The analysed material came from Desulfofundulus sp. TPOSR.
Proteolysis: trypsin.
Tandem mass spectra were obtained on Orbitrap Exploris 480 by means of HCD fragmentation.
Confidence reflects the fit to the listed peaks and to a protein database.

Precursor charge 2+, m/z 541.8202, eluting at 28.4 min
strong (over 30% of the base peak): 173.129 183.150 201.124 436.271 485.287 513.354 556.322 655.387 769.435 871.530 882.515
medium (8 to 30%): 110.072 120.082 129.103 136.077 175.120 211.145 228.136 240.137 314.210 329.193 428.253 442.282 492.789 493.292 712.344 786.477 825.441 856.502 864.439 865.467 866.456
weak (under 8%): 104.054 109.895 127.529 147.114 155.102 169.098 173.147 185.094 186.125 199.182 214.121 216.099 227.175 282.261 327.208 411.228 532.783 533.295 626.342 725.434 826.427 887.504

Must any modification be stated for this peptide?
No modification to report.

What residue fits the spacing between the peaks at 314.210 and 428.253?
The residue mass of asparagine (N) is 114.043, which matches the gap of 114.043.

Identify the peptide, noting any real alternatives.
SLLNVAGVGPR
Certainty: 99%
Other possibilities: none found

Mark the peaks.
m/z 556.322: y6
m/z 769.435: y8
m/z 173.129: a2
m/z 201.124: b2
m/z 882.515: y9
m/z 655.387: b7
m/z 485.287: y5
m/z 228.136: internal-LN
m/z 329.193: y3
m/z 175.120: y1
m/z 428.253: b4
m/z 314.210: b3
m/z 411.228: b4-17
m/z 186.125: internal-NV-28
m/z 199.182: internal-LL-28
m/z 227.175: internal-LL
m/z 214.121: internal-NV

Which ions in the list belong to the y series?
y1, y3, y5, y6, y8 and y9.

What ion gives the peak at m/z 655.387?
At m/z 655.387 the ion is b7, which denotes the first 7 residues (SLLNVAG), charge 1+.

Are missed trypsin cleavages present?
No.

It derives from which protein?
Holliday junction branch migration complex subunit RuvA (ruvA, A0A1M6H725, Desulfofundulus thermosubterraneus), residues 74 to 84.